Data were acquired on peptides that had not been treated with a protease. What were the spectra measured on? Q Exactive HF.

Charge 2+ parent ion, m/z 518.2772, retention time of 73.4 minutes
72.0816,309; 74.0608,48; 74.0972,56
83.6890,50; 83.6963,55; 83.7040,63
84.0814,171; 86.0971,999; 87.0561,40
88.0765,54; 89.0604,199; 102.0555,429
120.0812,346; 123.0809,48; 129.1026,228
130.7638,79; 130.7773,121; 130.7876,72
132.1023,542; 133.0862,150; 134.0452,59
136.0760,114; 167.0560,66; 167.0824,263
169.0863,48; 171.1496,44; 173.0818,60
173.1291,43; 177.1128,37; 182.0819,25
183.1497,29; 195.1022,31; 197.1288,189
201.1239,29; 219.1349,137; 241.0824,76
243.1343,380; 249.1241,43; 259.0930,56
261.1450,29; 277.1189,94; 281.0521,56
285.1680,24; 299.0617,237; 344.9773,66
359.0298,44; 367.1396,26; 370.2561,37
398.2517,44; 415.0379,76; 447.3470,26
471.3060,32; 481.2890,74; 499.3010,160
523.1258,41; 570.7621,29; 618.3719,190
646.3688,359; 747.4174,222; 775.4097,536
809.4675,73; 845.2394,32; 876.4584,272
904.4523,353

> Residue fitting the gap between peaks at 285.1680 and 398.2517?
A residue mass of 113.0841, that of leucine or isoleucine (L/I), matches the observed gap of 113.0837.

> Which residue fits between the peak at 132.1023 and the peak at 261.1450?
The observed gap, 129.0427, agrees with the residue mass of glutamate (E), 129.0426.

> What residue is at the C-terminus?
That is leucine or isoleucine (L/I).

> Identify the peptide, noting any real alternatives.
RQLTFEEI
Match confidence: very high

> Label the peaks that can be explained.
* 74.0608 = imm T
* 86.0971 = imm L/I
* 102.0555 = imm E
* 120.0812 = imm F
* 132.1023 = y1
* 241.0824 = int EE-H2O
* 243.1343 = y2-H2O
* 249.1241 = int TF
* 259.0930 = int EE
* 261.1450 = y2
* 277.1189 = int FE
* 285.1680 = b2
* 370.2561 = a3
* 398.2517 = b3
* 471.3060 = a4
* 481.2890 = b4-H2O
* 499.3010 = b4
* 618.3719 = a5
* 646.3688 = b5
* 747.4174 = a6
* 775.4097 = b6
* 876.4584 = a7
* 904.4523 = b7

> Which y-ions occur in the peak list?
y1 and y2.

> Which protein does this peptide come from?
26S proteasome non-ATPase regulatory subunit 13 (PSMD13, Q9UNM6), residues 289 to 296.